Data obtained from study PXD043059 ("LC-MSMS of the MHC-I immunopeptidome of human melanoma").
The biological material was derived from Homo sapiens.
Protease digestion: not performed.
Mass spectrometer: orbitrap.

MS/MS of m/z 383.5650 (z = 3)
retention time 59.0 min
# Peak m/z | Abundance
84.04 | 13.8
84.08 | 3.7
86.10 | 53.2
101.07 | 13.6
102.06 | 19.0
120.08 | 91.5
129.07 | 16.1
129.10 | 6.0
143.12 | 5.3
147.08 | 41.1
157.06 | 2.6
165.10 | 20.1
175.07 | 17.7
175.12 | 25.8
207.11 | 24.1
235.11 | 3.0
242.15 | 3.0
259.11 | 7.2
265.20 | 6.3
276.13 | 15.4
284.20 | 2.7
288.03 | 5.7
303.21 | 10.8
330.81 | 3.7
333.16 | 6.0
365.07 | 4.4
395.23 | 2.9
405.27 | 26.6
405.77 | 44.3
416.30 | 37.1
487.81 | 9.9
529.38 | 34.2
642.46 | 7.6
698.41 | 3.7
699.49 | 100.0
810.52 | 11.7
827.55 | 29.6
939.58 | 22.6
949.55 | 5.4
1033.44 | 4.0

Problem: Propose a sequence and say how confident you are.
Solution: SSFQGLILKR
How sure: very high, 99%

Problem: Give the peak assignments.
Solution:
y6: 699.49
Imm-F: 120.08
Imm-L/I: 86.10
y7-NH3(2+): 405.77
a2: 147.08
y3: 416.30
y4: 529.38
y7: 827.55
y1: 175.12
int. SF-CO: 207.11
b2: 175.07
int. FQ: 276.13
Imm-Q-NH3: 84.04
Imm-Q: 101.07
y7-NH3: 810.52
y2: 303.21
y8(2+): 487.81
y5: 642.46
y4(2+): 265.20
int. FQG: 333.16
Imm-K-NH3: 84.08
int. SF: 235.11
int. GLI: 284.20
b2-H2O: 157.06